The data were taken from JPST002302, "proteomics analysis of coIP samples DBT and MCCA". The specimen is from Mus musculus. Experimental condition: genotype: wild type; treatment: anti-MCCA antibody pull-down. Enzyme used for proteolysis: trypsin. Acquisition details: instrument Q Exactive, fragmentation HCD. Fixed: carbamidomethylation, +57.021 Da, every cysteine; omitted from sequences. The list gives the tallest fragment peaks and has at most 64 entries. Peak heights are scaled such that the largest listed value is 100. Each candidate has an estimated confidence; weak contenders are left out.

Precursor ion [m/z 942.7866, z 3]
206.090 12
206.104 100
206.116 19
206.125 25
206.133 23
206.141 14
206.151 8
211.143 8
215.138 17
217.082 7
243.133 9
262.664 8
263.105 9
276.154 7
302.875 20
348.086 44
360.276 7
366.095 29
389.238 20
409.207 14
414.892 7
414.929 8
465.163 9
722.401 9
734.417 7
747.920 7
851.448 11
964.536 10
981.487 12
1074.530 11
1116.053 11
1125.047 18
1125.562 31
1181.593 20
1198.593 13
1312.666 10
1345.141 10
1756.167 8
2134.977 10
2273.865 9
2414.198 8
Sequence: DSM[Dioxidation]VLTWTRPVDDGGAEIEGYILEK
Confidence in the match: 0.40
Also possible: none
Observed mass: 2825.338 Da
Identified fragments: 348.086 -> b3-H2O | 366.095 -> b3 | 1181.593 -> y21(2+) | 389.238 -> y3 | 1125.047 -> y20(2+) | 981.487 -> y18(2+) | 1116.053 -> y20-H2O(2+) | 1074.530 -> y19(2+) | 851.448 -> y7 | 964.536 -> y8 | 722.401 -> y6 | 465.163 -> b4 | 276.154 -> y2